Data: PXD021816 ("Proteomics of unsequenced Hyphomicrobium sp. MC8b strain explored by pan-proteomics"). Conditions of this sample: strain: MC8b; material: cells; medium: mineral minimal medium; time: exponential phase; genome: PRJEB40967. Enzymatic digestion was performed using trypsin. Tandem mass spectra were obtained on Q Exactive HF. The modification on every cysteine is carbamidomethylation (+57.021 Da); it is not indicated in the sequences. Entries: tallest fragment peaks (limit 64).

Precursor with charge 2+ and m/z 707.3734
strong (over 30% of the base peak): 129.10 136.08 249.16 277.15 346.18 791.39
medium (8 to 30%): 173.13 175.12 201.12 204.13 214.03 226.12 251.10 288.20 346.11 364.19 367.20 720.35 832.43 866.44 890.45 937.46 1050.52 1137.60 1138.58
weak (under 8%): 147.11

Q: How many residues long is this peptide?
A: Peptide length = 12 residues.

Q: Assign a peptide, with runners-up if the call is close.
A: LYSLAEQNKYGK, 99%

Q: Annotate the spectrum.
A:
| m/z | ion |
|---|---|
| 136.08 | immonium Y |
| 249.16 | a2 |
| 129.10 | y1-H2O |
| 346.18 | b3-H2O |
| 277.15 | b2 |
| 173.13 | SL-CO internal |
| 201.12 | SL internal |
| 367.20 | y3 |
| 364.19 | b3 |
| 937.46 | y8 |
| 251.10 | YS internal |
| 866.44 | y7 |
| 1137.60 | y10 |
| 204.13 | y2 |
| 147.11 | y1 |

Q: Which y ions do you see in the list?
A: y1, y2, y3, y7, y8 and y10.